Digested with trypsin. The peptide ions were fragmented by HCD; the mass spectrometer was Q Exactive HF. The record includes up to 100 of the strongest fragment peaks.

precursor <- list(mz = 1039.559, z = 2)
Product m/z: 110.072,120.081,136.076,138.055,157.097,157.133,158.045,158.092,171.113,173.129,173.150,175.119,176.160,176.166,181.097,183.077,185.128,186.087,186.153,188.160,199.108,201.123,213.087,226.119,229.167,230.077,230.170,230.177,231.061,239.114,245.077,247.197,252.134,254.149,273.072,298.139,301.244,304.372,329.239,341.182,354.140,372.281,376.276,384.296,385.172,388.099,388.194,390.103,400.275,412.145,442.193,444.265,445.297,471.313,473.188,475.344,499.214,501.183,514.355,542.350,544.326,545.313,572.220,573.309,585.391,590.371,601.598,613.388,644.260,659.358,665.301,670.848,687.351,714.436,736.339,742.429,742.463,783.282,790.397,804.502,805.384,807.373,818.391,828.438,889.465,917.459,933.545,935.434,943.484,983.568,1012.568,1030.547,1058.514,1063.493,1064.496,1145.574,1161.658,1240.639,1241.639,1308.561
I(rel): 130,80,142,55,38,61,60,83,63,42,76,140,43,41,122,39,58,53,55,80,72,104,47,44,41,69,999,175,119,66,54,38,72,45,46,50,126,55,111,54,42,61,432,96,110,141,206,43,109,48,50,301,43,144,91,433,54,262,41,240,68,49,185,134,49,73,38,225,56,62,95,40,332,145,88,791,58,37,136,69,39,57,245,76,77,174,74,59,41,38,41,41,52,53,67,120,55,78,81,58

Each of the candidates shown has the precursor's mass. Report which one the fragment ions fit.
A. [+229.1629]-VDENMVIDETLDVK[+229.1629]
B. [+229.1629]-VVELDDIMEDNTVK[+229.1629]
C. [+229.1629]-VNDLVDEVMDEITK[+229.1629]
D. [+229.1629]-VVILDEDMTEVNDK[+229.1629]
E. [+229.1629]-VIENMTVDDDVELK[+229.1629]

It is A, [+229.1629]-VDENMVIDETLDVK[+229.1629].

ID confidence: 99%
Explained peaks:
230.17 → tag ion
301.24 → a1
329.24 → b1
376.28 → y1
444.27 → b2
475.34 → y2
545.31 → a3
573.31 → b3
590.37 → y3
659.36 → a4
687.35 → b4
790.40 → a5
804.50 → y5
818.39 → b5
889.47 → a6
917.46 → b6
933.55 → y6
1030.55 → b7
1145.57 → b8
1161.66 → y8